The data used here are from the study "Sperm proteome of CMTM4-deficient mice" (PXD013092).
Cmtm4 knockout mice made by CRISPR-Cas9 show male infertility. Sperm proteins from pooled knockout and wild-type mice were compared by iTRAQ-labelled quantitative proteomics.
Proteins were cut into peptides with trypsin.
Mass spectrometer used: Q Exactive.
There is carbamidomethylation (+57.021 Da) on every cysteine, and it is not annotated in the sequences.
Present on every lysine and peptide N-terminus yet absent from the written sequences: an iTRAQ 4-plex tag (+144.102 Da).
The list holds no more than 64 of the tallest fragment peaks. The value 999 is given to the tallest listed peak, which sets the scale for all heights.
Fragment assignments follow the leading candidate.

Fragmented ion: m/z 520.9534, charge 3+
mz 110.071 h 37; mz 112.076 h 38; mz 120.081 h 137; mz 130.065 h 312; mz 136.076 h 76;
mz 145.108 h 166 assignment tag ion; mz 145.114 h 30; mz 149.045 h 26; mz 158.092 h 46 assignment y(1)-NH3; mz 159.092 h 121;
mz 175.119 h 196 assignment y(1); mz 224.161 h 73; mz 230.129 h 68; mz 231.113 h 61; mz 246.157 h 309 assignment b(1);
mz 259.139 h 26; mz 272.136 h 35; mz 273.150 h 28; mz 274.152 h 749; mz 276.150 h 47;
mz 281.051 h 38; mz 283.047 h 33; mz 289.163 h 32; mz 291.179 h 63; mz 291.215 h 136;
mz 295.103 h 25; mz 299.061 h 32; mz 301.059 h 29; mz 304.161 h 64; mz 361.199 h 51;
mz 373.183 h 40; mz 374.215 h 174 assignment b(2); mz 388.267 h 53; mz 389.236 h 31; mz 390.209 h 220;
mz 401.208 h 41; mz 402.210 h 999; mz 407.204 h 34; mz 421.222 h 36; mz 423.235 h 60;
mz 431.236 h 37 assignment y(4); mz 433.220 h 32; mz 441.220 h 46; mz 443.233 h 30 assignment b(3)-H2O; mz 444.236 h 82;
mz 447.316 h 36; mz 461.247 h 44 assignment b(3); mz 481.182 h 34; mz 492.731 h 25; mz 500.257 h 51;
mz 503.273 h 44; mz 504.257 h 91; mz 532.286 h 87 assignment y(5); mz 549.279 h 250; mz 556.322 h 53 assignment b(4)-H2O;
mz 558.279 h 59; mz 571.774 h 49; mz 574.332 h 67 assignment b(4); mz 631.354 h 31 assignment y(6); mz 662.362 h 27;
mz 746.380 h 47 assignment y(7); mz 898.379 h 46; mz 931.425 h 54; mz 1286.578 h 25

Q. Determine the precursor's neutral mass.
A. Neutral mass: 1559.838 Da; formula: (m/z − 1.00728) × 3.

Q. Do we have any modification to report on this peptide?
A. Nope.

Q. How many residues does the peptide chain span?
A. 13 residues long.

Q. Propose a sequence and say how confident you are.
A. TQSLLQDVTGQAR
Confidence: 99%